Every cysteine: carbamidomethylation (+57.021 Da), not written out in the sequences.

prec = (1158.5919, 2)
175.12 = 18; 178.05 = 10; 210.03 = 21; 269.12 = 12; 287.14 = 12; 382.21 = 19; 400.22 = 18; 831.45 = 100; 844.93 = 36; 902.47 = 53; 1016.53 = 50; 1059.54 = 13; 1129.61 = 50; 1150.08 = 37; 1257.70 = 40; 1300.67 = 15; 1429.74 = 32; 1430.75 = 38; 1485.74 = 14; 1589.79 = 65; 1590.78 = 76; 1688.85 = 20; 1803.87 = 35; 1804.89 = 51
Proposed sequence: AQSLIDVCGDKLNAPAQNFVR [confident]
PTMs: only the fixed ones | Formula: C99H162N30O32S | Error: +0.0 ppm | Cleavages seen: 12 of 20 | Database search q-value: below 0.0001 | Taxon: Pseudomonas aeruginosa | Precursor neutral mass: 2315.169 Da | Order taken from the database: A1-S3, G9-D10, P15-V20
Ion assignments:
- y1, 175.12
- b3-H2O, 269.12
- b3, 287.14
- b4-H2O, 382.21
- b4, 400.22
- y7, 831.45
- y15++, 844.93
- y8, 902.47
- y9, 1016.53
- y10, 1129.61
- p-NH3++, 1150.08
- y11, 1257.70
- b12, 1300.67
- y13, 1429.74
- y13 M+1, 1430.75
- b14, 1485.74
- y14, 1589.79
- y14 M+1, 1590.78
- y15, 1688.85
- y16, 1803.87
- y16 M+1, 1804.89

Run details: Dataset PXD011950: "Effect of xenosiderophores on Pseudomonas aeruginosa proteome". The sample material stems from Pseudomonas aeruginosa PAO1. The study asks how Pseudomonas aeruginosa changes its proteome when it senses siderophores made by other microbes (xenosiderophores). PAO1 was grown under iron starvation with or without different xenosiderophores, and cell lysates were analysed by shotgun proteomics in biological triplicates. Proteolysis: trypsin. Mass spectrometer used: Q Exactive.